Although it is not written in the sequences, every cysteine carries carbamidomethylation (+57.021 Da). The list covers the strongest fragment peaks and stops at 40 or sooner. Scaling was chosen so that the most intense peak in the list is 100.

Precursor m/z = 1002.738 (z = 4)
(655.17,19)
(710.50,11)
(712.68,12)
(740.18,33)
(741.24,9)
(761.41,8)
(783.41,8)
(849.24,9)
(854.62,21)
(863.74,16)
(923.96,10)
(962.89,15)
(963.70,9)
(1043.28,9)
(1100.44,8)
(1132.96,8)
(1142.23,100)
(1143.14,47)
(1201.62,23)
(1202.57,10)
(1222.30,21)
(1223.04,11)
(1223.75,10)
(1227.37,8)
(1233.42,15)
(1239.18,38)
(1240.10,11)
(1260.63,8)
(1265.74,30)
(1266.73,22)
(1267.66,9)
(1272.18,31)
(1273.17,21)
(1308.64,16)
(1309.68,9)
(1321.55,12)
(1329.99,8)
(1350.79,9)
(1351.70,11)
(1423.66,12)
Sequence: GHVLFRPTVSQQQSCPTCSTSLLN(deam)GHFKVTYDVSR, probability 70% / something else, probability 30%
Precursor neutral mass: 4006.923 Da
Fragment annotation: b6 = 710.50; y6 or b13(2+) = 740.18; b14(2+) = 783.41; b15(2+) = 863.74; y17(2+) or b17(2+) = 962.89; y18(2+) = 1043.28; y29(3+) = 1100.44; y20-H2O(2+) = 1132.96; y20(2+) = 1142.23; y21(2+) = 1222.30; b22-H2O(2+) = 1227.37; y32(3+) = 1239.18; y22(2+) = 1265.74; y33(3+) = 1272.18; y11 = 1308.64; y11 M+1 = 1309.68; y23(2+) = 1329.99; b12 or b24(2+) = 1350.79; y12 = 1423.66

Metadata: Source species: Homo sapiens. Proteins were proteolysed with trypsin. The mass spectrometer used was LTQ Orbitrap Velos, with CID as the fragmentation method. Fragment m/z values are accurate only to about 0.5.